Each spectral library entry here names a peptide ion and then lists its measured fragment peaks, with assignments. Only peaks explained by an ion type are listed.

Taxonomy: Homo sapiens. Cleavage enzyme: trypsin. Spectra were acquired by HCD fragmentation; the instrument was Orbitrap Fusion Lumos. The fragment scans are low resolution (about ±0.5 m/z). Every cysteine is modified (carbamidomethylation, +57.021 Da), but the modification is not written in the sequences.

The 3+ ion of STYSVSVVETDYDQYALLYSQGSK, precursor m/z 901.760
> 669.3; 100 = y_6
> 895.6; 80 = y_8
> 782.5; 74 = y_7
> 136.1; 73 = immonium Y
> 966.5; 62 = y_9
> 896.5; 45 = y_8 isotope
> 506.2; 42 = y_5
> 967.5; 41 = y_9 isotope
> 1129.6; 41 = y_10
> 670.3; 34 = y_6 isotope
> 291.1; 32 = y_3
> 129.2; 31 = y_1-18
> 783.4; 30 = y_7 isotope
> 1130.6; 27 = y_10 isotope
> 520.3; 25 = b_5-18
> 507.3; 18 = y_5 isotope
> 1099.5; 16 = b_19^2
> 788.3; 15 = b_14^2
> 334.2; 14 = b_3-18
> 1257.6; 14 = y_11
> 869.8; 13 = b_15^2
> 1372.7; 13 = y_12
> 538.3; 13 = b_5
Confidence: 99%

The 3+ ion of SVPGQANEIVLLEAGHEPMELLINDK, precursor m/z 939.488
> 877.9; 100 = y_24^3
> 1072.5; 15 = y_9
> 1174.9; 12 = y_21^2
> 911.7; 10 = y_16^2
> 1073.6; 10 = y_9 isotope
> 392.2; 9 = b_8^2
> 961.4; 9 = y_17^2
> 1316.0; 8 = y_24^2
> 159.1; 7 = a_2
> 376.2; 6 = y_3
> 1017.8; 6 = y_18^2
> 715.5; 5 = y_6
> 1201.7; 4 = y_10
> 1082.3; 3 = y_19^2
> 854.9; 3 = y_15^2
> 451.2; 3 = b_5-18
> 585.3; 3 = y_5-17
> 147.1; 3 = y_1
Confidence: 99%